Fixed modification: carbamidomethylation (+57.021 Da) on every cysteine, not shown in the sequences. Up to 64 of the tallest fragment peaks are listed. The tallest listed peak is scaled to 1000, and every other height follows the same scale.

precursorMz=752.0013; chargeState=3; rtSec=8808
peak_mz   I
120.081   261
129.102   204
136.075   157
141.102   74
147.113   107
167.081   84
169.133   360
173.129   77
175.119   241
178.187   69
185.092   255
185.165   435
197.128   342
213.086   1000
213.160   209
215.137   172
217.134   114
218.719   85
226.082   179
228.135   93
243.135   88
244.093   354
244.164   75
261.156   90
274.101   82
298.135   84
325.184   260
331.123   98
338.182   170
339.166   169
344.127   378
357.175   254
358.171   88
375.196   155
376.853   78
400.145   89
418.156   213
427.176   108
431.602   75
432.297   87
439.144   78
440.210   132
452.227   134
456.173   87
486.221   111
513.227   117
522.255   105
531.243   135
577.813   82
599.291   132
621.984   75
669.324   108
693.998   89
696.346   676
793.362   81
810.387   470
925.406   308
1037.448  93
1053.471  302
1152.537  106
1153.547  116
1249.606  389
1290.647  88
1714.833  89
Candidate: SSNELMPDMPVQDNPFNYR
Estimated probability: 99%
PTMs: none; Explained intensity: 46%; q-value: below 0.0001; Species: Proteus mirabilis; Measured neutral mass: 2252.982 Da; Order not shown by the fragments: S1-E4, M6-M9
Ions assigned: {"175.119": "y1", "338.182": "y2", "452.227": "y3", "599.291": "y4", "696.346": "y5", "810.387": "y6", "925.406": "y7", "1053.471": "y8", "1152.537": "y9", "1249.606": "y10", "418.156": "b4", "531.243": "b5", "793.362": "y6-NH3", "400.145": "b4-H2O", "513.227": "b5-H2O", "325.184": "int PVQ", "331.123": "int SNE", "339.166": "int NEL-H2O", "344.127": "int MPD", "357.175": "int NEL", "440.210": "int PVQD", "120.081": "imm(F)", "136.075": "imm(Y)", "1153.547": "y9 M+1"}

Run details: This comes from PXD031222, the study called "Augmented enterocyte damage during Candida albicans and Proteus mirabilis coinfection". Species listed for the study: Candida albicans and Proteus mirabilis HI4320. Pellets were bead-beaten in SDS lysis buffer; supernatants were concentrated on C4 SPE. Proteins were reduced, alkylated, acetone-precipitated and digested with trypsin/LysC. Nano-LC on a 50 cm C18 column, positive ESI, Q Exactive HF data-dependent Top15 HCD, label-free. Conditions of this sample: strain: HI4320; medium: KBM cell culture medium; treatment: none (unconditioned medium); time: 5 h. The proteins were cleaved with trypsin. MS/MS acquired on Q Exactive HF.